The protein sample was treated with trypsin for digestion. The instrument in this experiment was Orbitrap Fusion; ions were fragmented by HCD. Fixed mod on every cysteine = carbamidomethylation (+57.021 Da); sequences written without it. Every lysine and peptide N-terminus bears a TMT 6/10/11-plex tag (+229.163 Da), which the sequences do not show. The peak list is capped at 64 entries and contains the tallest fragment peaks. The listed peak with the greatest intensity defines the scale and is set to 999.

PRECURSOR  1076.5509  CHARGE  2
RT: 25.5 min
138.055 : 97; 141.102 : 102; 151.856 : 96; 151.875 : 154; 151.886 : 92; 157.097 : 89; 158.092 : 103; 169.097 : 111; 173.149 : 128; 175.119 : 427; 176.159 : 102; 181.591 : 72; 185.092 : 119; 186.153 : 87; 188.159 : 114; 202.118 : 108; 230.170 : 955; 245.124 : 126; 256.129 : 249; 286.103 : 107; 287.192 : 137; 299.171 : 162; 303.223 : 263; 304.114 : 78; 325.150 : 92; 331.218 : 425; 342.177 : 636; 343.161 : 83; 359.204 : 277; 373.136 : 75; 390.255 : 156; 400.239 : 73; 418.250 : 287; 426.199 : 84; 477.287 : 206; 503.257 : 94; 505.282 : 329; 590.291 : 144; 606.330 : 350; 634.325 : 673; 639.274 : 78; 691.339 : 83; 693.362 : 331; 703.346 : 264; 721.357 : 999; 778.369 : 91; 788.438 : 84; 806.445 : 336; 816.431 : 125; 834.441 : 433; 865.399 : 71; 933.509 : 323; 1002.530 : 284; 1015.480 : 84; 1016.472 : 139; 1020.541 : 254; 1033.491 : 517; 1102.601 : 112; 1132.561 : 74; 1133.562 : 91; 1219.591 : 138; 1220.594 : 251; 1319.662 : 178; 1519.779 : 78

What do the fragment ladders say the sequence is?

The neutral mass calculated from the precursor m/z 1076.5509 and charge 2+ is 2151.087 Da.

With water plus a proton (19.018) as the starting point, the y ladder from the C-terminus reads:
y1 175.119: +156.101 = R
y3 359.204: +184.085 = a gap that fits P + S (order open)
y5 503.257: +144.053 = a gap that fits G + S (order open)
y6 590.291: +87.034 = S
y7 691.339: +101.048 = T
y8 778.369: +87.030 = S
y9 865.399: +87.030 = S
y11 1033.491: +168.092 = a gap that fits A + P (order open)
y12 1132.561: +99.070 = V
y13 1219.591: +87.030 = S
The last y ion falls 932.50 short of MH+, which corresponds to a gap, not read here

The b series goes from the N-terminus, and its starting value is a proton (1.007):
b1 331.218: +330.211 = T with the terminal +229.16
b2 418.250: +87.032 = S
b3 505.282: +87.032 = S
b4 634.325: +129.043 = E
b5 721.357: +87.032 = S
b6 834.441: +113.084 = L/I
b7 933.509: +99.068 = V
b8 1020.541: +87.032 = S

So far the sequence reads TSSESLVSV[168.092 Da]SSTS[144.053 Da][184.085 Da]R, with masses in place of the unread parts. L is written for L/I.

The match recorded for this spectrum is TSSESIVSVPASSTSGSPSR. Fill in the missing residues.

168.092: PA, 168.090 by calculation
144.053: GS, 144.053 by calculation
184.085: PS, 184.085 by calculation
Calculated mass 2151.086 Da; observed 2151.087 Da.

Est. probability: 0.99
Peak assignments: [(141.102, "internal PA-28"), (157.097, "internal SP-28"), (158.092, "y1-17"), (169.097, "internal PA"), (175.119, "y1"), (185.092, "internal SP"), (230.170, "cleaved tag"), (245.124, "y2-17"), (256.129, "internal PAS"), (286.103, "internal SSE-18"), (303.223, "a1"), (304.114, "internal SSE"), (331.218, "b1"), (342.177, "y3-17"), (343.161, "internal PASS"), (359.204, "y3"), (390.255, "a2"), (400.239, "b2-18"), (418.250, "b2"), (477.287, "a3"), (503.257, "y5"), (505.282, "b3"), (590.291, "y6"), (606.330, "a4"), (634.325, "b4"), (691.339, "y7"), (693.362, "a5"), (703.346, "b5-18"), (721.357, "b5"), (778.369, "y8"), (806.445, "a6"), (816.431, "b6-18"), (834.441, "b6"), (865.399, "y9"), (933.509, "b7"), (1002.530, "b8-18"), (1015.480, "y11-18"), (1016.472, "y11-17"), (1020.541, "b8"), (1033.491, "y11"), (1132.561, "y12"), (1133.562, "y12 isotope"), (1219.591, "y13")]